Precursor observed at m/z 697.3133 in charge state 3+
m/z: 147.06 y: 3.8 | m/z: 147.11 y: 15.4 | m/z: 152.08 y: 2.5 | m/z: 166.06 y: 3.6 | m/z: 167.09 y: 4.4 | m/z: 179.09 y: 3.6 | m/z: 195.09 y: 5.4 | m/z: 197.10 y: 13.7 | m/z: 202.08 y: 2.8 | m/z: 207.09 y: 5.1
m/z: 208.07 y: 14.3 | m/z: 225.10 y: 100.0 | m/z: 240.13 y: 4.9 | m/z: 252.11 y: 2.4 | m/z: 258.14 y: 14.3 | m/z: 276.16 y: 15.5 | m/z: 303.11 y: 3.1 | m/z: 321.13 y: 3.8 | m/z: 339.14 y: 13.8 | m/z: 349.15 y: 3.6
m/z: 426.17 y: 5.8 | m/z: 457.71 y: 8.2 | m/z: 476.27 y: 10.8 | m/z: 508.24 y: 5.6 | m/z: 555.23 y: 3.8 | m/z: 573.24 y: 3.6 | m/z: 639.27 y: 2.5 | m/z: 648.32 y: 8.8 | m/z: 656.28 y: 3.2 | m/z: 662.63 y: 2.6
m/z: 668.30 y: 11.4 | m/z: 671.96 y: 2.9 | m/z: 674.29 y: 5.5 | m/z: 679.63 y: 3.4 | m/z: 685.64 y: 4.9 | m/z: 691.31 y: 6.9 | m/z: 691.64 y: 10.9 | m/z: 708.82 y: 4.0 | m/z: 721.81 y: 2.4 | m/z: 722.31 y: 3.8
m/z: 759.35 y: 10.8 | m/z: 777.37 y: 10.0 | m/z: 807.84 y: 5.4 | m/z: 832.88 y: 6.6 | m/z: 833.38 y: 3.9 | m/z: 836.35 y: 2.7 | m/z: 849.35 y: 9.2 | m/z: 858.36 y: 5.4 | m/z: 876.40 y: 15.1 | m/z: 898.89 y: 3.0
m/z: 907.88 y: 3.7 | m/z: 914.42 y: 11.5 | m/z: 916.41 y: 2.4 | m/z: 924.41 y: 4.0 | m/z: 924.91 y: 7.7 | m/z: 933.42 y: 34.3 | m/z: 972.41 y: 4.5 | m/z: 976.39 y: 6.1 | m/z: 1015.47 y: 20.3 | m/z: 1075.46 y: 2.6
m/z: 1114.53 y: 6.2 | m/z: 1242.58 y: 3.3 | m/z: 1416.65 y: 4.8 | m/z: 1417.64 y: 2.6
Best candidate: no peptide assigned
Neutral mass: 2088.918 Da

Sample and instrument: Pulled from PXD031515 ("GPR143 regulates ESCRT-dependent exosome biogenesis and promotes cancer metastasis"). Sample species: Homo sapiens. Note that the instrument was Q Exactive.